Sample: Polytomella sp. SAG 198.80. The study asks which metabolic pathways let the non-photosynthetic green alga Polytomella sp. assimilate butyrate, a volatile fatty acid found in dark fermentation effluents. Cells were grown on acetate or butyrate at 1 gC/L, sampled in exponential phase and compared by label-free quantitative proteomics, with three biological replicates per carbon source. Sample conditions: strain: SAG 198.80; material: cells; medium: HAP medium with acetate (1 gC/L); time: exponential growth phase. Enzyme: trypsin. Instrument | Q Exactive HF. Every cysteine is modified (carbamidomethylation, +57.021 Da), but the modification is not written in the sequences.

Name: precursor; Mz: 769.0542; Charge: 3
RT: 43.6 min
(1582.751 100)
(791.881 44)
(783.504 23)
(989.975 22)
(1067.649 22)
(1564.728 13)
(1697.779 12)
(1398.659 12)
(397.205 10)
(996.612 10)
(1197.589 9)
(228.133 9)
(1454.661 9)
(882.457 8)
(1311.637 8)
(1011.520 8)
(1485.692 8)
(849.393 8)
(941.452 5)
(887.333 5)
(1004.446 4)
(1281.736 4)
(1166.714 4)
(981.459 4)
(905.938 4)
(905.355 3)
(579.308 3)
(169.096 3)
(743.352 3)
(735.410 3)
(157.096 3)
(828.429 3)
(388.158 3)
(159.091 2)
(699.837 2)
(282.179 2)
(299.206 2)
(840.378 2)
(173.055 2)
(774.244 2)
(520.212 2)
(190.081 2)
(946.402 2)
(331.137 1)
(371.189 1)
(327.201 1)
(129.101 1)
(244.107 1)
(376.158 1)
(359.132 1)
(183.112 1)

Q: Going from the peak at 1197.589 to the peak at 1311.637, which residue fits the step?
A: Gap: 114.048 | Match: asparagine (N) | Residue mass: 114.043

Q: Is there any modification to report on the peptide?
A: No, nothing to report.

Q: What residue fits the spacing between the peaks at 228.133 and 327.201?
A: A difference of 99.068 is observed; it matches valine (V), residue mass 99.068.

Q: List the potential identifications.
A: {"GVAVPALDPSSNWEFRPTSFK": "99%"}

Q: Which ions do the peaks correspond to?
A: 579.308: y5 | 735.410: y6 | 1011.520: y8 | 1197.589: y9 | 1311.637: y10 | 1398.659: y11 | 699.837: y11(2+) | 1485.692: y12 | 743.352: y12(2+) | 1582.751: y13 | 791.881: y13(2+) | 1697.779: y14 | 849.393: y14(2+) | 905.938: y15(2+) | 941.452: y16(2+) | 989.975: y17(2+) | 157.096: b2 | 228.133: b3 | 327.201: b4 | 1564.728: y13-18 | 840.378: y14-18(2+) | 981.459: y17-17(2+) | 129.101: a2 | 299.206: a4 | 169.096: internal-PA | 282.179: internal-PAL | 388.158: internal-SNW | 397.205: internal-PALD | 159.091: immonium W

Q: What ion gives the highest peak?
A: The peak at m/z 1582.751 is y13: the last 13 residues (PSSNWEFRPTSFK), charge 1+.

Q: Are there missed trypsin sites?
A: None were missed.

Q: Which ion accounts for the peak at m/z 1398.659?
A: The ion y11 accounts for m/z 1398.659: the last 11 residues (SNWEFRPTSFK), charge 1+.